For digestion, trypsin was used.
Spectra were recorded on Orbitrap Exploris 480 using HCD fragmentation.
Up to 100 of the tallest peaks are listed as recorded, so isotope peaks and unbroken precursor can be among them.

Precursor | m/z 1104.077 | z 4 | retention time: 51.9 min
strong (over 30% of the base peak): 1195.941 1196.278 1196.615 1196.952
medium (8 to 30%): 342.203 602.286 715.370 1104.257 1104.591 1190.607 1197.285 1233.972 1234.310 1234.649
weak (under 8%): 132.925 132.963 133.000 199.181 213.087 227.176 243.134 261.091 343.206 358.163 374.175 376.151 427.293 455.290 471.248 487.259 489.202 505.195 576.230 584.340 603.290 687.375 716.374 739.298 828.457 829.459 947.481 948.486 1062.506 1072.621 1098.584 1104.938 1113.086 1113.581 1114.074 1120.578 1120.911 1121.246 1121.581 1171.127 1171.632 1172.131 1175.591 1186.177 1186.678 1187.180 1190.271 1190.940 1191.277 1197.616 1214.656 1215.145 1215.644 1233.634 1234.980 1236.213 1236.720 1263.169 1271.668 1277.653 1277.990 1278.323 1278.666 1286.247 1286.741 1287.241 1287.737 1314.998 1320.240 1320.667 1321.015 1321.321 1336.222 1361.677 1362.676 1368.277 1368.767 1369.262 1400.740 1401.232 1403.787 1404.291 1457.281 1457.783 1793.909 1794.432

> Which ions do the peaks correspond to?
947.481: y8; 1062.506: y9; 1175.591: y10; 1361.677: y11; 1171.127: y20^2; 1214.656: y21^2; 1120.578: y29^3; 1195.941: y31^3; 1233.634: y32^3; 227.176: b2; 342.203: b3; 455.290: b4; 715.370: b6; 828.457: b7; 199.181: a2; 427.293: a4; 687.375: a6; 243.134: int(IE); 261.091: int(EM); 358.163: int(DIE); 374.175: int(IEM); 471.248: int(LDIE); 487.259: int(IEMI); 489.202: int(DIEM); 343.206: b3 iso1; 716.374: b6 iso1; 829.459: b7 iso1; 948.486: y8 iso1; 1120.911: y29^3 iso1; 1121.246: y29^3 iso2; 1121.581: y29^3 iso3; 1171.632: y20^2 iso1; 1172.131: y20^2 iso2; 1196.278: y31^3 iso1; 1196.615: y31^3 iso2; 1196.952: y31^3 iso3; 1233.972: y32^3 iso1; 1234.310: y32^3 iso2; 1234.649: y32^3 iso3; 1362.676: y11 iso1

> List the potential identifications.
ILDIEMIPENGFELEELSPKAKEVAQKWLDNISEVTER
Estimated confidence: 99%
Lower-ranked matches: none

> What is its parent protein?
S-adenosylmethionine synthase (mat, P0CW63, Methanococcus maripaludis), residues 359 to 396.

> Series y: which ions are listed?
y8, y9, y10, y11, y20, y21, y29, y31 and y32.